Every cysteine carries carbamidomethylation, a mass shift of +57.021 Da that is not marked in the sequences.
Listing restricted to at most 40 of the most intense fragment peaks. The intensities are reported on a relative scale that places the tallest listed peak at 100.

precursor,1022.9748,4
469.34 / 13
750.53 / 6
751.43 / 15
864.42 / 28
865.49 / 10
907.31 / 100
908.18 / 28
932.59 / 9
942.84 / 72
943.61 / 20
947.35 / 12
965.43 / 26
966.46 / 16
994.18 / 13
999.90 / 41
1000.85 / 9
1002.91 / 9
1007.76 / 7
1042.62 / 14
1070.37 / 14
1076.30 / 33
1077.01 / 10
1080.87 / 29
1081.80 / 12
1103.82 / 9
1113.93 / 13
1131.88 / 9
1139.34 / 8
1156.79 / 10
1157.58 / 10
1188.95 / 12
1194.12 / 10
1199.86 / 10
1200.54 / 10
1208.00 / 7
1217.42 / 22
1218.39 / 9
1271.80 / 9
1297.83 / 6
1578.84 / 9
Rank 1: [Carbamyl]-AYSQEEITQGFEETGDTLYAPYSTHFQLQNQPPQK, probability 40% / another sequence or form, probability 60%
Precursor neutral mass: 4087.870 Da
What each peak is: 469.34 = y4, 907.31 = y15 2+, 942.84 = y16 2+ +A, 1080.87 = y18 2+ +LY, 1188.95 = y20 2+ +DT, 1217.42 = y21 2+ +G, 999.90 = y26 3+, 1076.30 = y28 3+ +TQ, 1113.93 = y29 3+ +I, 1156.79 = y30 3+ +E, 1199.86 = y31 3+ +E, 751.43 = b6, 864.42 = b7 +I, 965.43 = b8 +T, 1103.82 = b19 2+, 1139.34 = b20 2+ +A, 1208.00 = y21-H2O 2+, 865.49 = b7 isotope, 966.46 = b8 isotope

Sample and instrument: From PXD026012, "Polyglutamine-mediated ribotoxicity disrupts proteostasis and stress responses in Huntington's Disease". The study covers Homo sapiens and Mus musculus. The proteins underwent trypsin digestion. Fragment tolerance: 0.5 m/z.